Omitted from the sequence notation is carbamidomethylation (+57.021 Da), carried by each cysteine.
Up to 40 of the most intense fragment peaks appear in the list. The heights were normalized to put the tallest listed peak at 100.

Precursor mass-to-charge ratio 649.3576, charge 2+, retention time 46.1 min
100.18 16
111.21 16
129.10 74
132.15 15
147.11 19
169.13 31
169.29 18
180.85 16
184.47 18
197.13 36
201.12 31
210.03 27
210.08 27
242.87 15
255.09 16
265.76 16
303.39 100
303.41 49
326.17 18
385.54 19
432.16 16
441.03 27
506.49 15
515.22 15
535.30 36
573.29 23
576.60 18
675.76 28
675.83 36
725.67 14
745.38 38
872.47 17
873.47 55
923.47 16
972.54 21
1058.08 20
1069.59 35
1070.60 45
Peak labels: {"y1-H2O": 129.10, "y1": 147.11, "a2": 201.12, "b3": 326.17, "y10(2+)": 535.30, "y5": 573.29, "y7": 745.38, "y8": 873.47, "y9": 972.54, "y10": 1069.59, "y10 iso1": 1070.60}
Assignment: VEPVKATPAEEK (0.99)
Modifications: none
Chemical formula: C57H96N14O20
Theoretical neutral mass: 1296.6925 Da
Precursor mass error: +6.2 ppm
Share of listed intensity explained: 38%
Cleavages seen: 6 of 11
Taxon: Drosophila melanogaster
Measured neutral mass: 1296.701 Da

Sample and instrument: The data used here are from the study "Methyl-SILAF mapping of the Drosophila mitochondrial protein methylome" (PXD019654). The sample was sourced from Drosophila melanogaster. Digested with trypsin. Fragmentation was carried out by HCD.